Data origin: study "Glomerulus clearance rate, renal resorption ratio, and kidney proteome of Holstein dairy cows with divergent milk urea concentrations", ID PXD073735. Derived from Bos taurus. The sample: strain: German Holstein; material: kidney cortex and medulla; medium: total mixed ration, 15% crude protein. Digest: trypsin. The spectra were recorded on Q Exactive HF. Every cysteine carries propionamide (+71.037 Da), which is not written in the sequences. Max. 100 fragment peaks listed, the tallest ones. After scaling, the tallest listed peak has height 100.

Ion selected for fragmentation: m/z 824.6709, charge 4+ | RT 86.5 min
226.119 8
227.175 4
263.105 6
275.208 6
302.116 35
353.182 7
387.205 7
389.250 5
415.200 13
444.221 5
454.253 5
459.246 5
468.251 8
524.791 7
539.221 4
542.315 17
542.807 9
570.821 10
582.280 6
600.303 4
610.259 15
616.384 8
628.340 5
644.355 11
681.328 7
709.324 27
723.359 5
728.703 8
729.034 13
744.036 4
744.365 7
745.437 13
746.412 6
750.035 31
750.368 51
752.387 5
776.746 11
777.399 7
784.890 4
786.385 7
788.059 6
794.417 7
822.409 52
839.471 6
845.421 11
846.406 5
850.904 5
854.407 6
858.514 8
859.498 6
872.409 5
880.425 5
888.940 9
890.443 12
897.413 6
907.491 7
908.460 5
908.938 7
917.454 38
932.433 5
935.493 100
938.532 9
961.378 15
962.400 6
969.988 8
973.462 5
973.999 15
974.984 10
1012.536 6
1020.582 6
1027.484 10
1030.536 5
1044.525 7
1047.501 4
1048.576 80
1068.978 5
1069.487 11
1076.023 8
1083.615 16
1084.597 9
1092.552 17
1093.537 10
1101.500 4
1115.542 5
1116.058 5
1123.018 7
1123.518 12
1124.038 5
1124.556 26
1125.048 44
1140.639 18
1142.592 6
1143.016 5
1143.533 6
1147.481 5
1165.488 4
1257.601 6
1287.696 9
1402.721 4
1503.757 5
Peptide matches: {"TGGGEHAVLLLPGM[+15.9949]LGSGETDFGPQIENLNKK": 0.99}
Theoretical neutral mass: 3294.6554 Da | Protein match: Biphenyl hydrolase like (BPHL, F1MFG7) | Location: 68-99 | Organism: Bos taurus | Neutral mass: 3294.654 Da | Residues the ladder does not order: T1-H6, G18-E19, P24-Q25, I26-E27, N28-L29
Labelled peaks:
ion	m/z
b10	935.493
b11	1048.576
b9	822.409
y21^3+ M+1	750.368
y21^2+ M+1	1125.048
y17^2+	917.454
PGM[+15.9949] internal	302.116
y21^3+	750.035
b8	709.324
y21^2+	1124.556
y10	1140.639
y9^2+	542.315
y21-CH4SO^2+	1092.552
y9	1083.615
y18^2+	973.999
b7	610.259
LPGM[+15.9949] internal	415.200
y15^2+	845.421
y11^2+	644.355
y10^2+	570.821
y11	1287.696
y16^2+	888.940
y7	858.514
y20^2+	1076.023
PQ internal	226.119
y5	616.384
b10^2+	468.251
a9	794.417
b11^2+	524.791
a8	681.328
y17-NH3^2+	908.938
DF internal	263.105
a11	1020.582
y2	275.208
b10-H2O^2+	459.246
y17-H2O^2+	908.460
y13^2+	752.387
y3	389.250
y13	1503.757
y21-H2O^2+	1115.542
y16-NH3^2+	880.425
b6	539.221
y19^2+	1047.501
LL internal	227.175
y12	1402.721